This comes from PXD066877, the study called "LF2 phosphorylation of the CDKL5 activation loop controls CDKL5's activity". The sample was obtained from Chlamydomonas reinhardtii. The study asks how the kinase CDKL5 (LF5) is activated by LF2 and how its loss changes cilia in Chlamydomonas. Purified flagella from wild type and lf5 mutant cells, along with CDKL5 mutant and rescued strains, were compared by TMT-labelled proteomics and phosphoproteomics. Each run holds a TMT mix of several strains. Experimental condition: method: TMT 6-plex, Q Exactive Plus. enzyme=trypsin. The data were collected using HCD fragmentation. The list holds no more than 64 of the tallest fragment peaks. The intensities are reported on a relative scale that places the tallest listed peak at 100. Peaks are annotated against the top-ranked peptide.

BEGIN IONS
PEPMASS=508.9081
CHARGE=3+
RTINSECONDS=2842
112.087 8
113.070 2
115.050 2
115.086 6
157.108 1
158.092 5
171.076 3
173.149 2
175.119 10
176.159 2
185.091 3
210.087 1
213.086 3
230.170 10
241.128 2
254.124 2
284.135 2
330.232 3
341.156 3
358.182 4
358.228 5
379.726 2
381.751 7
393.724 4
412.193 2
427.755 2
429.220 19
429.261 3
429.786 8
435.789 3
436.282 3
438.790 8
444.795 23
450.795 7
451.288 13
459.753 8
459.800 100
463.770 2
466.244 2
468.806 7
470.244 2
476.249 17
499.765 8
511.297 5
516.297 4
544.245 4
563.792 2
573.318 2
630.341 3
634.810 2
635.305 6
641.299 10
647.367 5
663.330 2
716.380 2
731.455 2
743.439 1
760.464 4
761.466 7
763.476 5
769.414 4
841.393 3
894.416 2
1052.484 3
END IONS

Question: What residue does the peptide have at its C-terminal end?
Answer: Arginine (R).

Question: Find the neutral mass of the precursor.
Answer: The value is 1523.702 Da, the product of (m/z − 1.00728) and 3.

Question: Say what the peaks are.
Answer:
  429.220 y5-H3PO4
  476.249 precursor-H3PO4+++
  175.119 y1
  641.299 y7-H3PO4
  230.170 cleaved tag
  499.765 b8++
  112.087 imm. R-NH3
  358.228 b1
  158.092 y1-NH3
  358.182 y4-H3PO4
  544.245 y6-H3PO4
  516.297 b3
  393.724 b6++
  769.414 b6-NH3
  429.261 b2
  630.341 b5
  330.232 a1
  573.318 b4
  563.792 b10++
  157.108 y1-H2O

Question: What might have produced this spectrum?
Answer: (tmt)-QASGGRPDAGGS(ph)R (very strong, 99%)

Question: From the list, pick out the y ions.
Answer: y1.

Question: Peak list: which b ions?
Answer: b1, b2, b3, b4, b5, b6, b8 and b10.